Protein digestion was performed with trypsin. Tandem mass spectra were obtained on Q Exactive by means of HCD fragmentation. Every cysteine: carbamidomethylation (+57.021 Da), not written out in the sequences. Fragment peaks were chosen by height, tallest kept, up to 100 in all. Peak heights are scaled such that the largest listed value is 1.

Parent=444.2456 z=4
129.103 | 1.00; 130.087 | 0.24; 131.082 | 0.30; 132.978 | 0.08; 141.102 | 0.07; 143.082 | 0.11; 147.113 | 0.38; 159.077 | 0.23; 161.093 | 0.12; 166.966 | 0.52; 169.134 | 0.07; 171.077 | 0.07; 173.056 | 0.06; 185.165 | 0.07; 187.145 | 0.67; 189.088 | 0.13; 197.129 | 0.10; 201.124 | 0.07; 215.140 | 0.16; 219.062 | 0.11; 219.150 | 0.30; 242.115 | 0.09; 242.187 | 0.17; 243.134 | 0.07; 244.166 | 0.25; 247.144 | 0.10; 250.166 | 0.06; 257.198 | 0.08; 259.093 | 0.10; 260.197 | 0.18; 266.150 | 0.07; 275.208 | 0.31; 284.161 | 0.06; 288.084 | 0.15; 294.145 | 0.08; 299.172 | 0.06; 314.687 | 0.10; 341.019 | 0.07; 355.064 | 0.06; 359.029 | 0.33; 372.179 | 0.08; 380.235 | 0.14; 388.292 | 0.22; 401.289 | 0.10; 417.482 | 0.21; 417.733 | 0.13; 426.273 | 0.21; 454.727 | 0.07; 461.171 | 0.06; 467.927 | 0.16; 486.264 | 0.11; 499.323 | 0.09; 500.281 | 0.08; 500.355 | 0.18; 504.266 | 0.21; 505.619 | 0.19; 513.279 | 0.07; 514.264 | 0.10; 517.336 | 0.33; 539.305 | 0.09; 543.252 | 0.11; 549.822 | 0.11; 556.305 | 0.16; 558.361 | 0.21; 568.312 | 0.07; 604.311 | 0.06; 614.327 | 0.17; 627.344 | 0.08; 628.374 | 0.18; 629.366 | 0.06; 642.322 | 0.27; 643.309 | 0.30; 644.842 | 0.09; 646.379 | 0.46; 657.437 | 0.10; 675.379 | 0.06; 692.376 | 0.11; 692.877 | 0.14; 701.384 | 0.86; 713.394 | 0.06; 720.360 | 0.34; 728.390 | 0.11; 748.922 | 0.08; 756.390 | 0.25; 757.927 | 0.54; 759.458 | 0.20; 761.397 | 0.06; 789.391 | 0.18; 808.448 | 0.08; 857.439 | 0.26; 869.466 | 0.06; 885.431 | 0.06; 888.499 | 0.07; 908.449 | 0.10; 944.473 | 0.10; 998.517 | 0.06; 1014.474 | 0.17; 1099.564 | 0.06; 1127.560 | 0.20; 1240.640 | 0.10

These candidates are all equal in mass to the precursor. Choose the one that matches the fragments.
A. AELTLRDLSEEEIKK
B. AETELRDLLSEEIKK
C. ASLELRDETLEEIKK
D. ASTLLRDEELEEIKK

D, i.e. ASTLLRDEELEEIKK.

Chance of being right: 0.99
Identified fragments: 129.103 is y1-H2O, 130.087 is y1-NH3, 131.082 is a2, 147.113 is y1, 159.077 is b2, 242.115 is b3-H2O, 250.166 is y4-H2O^2, 257.198 is y2-H2O, 275.208 is y2, 314.687 is y5-H2O^2, 372.179 is internal EEL, 380.235 is y6^2, 388.292 is y3, 467.927 is y11^3, 499.323 is y4-H2O, 505.619 is y12^3, 514.264 is internal LRDE, 517.336 is y4, 539.305 is y13^3, 568.312 is y14^3, 628.374 is y5-H2O, 644.842 is y10^2, 646.379 is y5, 692.376 is y11-H2O^2, 692.877 is y11-NH3^2, 701.384 is y11^2, 748.922 is y12-H2O^2, 757.927 is y12^2, 759.458 is y6, 808.448 is y13^2, 888.499 is y7